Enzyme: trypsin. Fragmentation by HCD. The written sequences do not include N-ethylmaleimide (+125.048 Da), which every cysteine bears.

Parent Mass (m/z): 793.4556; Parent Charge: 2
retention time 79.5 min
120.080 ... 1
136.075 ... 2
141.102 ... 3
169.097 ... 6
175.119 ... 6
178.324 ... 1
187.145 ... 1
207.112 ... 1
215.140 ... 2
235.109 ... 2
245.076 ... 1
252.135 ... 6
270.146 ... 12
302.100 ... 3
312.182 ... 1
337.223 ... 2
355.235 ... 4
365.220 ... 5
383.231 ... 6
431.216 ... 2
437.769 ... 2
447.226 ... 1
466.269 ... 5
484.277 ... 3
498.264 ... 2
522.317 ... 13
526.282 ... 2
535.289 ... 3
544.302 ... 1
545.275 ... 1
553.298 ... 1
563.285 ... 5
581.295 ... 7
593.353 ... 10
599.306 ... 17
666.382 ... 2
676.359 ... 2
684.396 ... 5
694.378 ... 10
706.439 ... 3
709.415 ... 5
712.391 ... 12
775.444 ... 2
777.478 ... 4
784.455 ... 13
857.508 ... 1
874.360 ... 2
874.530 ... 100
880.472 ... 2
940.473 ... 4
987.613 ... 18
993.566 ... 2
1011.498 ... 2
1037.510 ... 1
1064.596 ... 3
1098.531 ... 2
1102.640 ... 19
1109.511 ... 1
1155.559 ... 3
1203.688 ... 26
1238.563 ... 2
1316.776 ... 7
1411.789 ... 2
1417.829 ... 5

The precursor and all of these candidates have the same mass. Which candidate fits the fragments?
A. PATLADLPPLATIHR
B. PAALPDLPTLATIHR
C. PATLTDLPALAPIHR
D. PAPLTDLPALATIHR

Which one? C, PATLTDLPALAPIHR. The counts of b and y ions that match are 10 for A, 7 for B, 23 for C and 6 for D.

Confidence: 0.99
Labelled peaks: 874.53 is y8 | 1203.69 is y11 | 1102.64 is y10 | 987.61 is y9 | 599.31 is b6 | 784.46 is precursor-H2O++ | 522.32 is y4 | 270.15 is b3 | 712.39 is b7 | 593.35 is y5 | 694.38 is b7-H2O | 581.30 is b6-H2O | 1316.78 is y12 | 169.10 is b2 | 383.23 is b4 | 252.14 is b3-H2O | 175.12 is y1 | 684.40 is a7 | 365.22 is b4-H2O | 709.42 is y13++ | 466.27 is b5-H2O | 1417.83 is y13 | 777.48 is y7 | 355.24 is a4 | 1064.60 is b11 | 484.28 is b5 | 141.10 is a2 | 706.44 is y6 | 993.57 is b10 | 431.22 is int. TLTD | 1411.79 is b14 | 437.77 is y8++ | 215.14 is int. TL | 857.51 is y8-NH3 | 187.15 is int. TL-CO | 312.18 is y2